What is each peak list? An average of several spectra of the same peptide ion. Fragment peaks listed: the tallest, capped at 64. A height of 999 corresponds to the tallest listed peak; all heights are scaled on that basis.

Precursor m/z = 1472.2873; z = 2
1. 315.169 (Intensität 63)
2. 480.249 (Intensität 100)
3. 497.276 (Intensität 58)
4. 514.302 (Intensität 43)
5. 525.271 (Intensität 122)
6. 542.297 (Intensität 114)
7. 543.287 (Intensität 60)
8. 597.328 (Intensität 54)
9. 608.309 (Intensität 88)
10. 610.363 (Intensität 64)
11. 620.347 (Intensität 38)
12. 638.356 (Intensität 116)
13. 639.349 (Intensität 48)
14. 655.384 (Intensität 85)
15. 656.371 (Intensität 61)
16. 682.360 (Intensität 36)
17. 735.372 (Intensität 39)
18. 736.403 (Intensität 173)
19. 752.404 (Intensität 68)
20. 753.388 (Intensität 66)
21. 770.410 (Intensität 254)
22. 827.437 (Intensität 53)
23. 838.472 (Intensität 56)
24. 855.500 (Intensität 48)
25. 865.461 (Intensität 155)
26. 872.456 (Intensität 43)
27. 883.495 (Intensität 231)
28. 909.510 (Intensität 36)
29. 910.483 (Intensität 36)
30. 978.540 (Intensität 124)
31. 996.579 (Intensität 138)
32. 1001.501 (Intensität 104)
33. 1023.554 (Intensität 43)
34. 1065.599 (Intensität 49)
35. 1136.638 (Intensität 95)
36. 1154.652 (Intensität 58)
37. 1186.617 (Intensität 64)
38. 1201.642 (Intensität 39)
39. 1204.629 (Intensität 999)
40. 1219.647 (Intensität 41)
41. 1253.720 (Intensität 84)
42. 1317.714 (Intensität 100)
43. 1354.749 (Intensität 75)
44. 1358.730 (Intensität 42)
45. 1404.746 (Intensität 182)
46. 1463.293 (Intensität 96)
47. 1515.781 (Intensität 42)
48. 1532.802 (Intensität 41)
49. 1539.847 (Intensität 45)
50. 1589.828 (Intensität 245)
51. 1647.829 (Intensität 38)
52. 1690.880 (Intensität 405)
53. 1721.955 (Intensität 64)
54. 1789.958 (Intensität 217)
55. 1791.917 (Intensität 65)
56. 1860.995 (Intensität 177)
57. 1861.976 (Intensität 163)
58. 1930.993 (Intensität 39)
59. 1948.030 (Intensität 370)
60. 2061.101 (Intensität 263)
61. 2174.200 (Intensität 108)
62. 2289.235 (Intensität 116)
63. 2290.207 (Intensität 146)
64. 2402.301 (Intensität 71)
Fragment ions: 480.25 y4, 608.31 y5, 736.40 y6, 978.54 y8, 1204.63 y10, 1317.71 y11, 1404.75 y12, 1532.80 y13, 1589.83 y14, 1690.88 y15, 1789.96 y16, 1861.00 y17, 1948.03 y18, 2061.10 y19, 2174.20 y20, 2289.24 y21, 2402.30 y22, 1201.64 y22++, 1358.73 y25++, 315.17 b4, 542.30 b6, 655.38 b7, 770.41 b8, 883.50 b9, 996.58 b10, 1154.65 b12, 1253.72 b13, 1539.85 b16, 1186.62 y10-H2O, 1515.78 y13-NH3, 1930.99 y18-NH3, 525.27 b6-NH3, 638.36 b7-NH3, 752.40 b8-H2O, 753.39 b8-NH3, 1065.60 b11-H2O, 1136.64 b12-H2O, 1721.96 b18-H2O, 514.30 a6, 855.50 a9, 1463.29 precursor-H2O++, 597.33 int. PELEK, 639.35 b7-NH3 M+1, 1861.98 y17 M+1, 2290.21 y21 M+1
Leading candidate: AGVSNLLDILSAVTGQSIPELEKQFEGK
Conf.: very strong, 99%
Modified residues: none
Molecular formula: C130H215N33O44
Bonds covered: 19 of 27
Protein match: Tryptophan--tRNA ligase (trpS, P00954)

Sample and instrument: Sample from Escherichia coli. Fragmentation type: HCD.